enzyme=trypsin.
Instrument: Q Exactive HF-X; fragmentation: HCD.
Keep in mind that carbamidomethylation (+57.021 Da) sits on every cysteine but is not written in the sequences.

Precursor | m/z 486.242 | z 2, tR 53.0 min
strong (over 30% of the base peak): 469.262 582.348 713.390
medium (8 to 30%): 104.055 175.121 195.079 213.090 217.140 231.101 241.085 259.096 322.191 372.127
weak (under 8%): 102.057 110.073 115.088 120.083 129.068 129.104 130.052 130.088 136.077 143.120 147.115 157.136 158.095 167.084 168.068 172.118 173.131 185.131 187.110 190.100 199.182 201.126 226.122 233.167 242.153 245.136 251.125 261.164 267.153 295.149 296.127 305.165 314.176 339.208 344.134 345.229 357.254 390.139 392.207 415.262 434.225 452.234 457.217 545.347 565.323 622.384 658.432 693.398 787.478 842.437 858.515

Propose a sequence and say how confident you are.
EEMIFFR (99%)

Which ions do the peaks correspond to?
102.057,a1
104.055,imm. M
120.083,imm. F
158.095,y1-NH3
175.121,y1
217.140,MI-CO internal
231.101,a2
233.167,IF-CO internal
241.085,b2-H2O
245.136,MI internal
259.096,b2
261.164,IF internal
267.153,FF-CO internal
295.149,FF internal
305.165,y2-NH3
322.191,y2
372.127,b3-H2O
390.139,b3
392.207,MIF internal
452.234,y3-NH3
469.262,y3
565.323,y4-NH3
582.348,y4
713.390,y5
842.437,y6

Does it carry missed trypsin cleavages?
It has none.

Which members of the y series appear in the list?
y1, y2, y3, y4, y5 and y6.

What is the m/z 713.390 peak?
m/z 713.390 represents y5, namely the last 5 residues (MIFFR), charge 1+.

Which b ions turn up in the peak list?
b2 and b3.